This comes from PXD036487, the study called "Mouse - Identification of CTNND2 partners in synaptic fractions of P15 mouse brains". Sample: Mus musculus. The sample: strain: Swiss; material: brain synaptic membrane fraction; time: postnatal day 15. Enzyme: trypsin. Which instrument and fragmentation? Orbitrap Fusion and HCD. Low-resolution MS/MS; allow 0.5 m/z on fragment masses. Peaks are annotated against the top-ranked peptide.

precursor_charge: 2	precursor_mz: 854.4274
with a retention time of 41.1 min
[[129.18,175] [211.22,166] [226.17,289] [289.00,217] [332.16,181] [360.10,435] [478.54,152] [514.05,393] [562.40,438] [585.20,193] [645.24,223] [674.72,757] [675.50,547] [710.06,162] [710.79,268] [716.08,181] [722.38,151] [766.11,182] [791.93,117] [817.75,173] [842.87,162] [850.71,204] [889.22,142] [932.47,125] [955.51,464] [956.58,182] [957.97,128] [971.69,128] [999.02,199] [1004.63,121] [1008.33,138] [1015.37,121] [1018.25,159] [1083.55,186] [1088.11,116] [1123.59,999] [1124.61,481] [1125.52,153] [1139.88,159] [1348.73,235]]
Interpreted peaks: [(1123.59, "y12+"), (674.72, "y15++"), (1124.61, "y12+ M+1"), (955.51, "y10+"), (562.40, "y12++"), (360.10, "b3+"), (514.05, "b5+ or y11++"), (1348.73, "y15+"), (645.24, "y6+"), (289.00, "b2+"), (585.20, "b6+"), (956.58, "y10+ M+1"), (332.16, "a3+"), (478.54, "y10++")]
Leading candidate: (+42.01)-MDAPGAPAPAAAPSSARK, 0.90
Mods: acetylation on the N-terminus | Formula: C72H118N22O24S | Theoretical neutral mass: 1706.8410 Da | Share of listed intensity explained: 53% | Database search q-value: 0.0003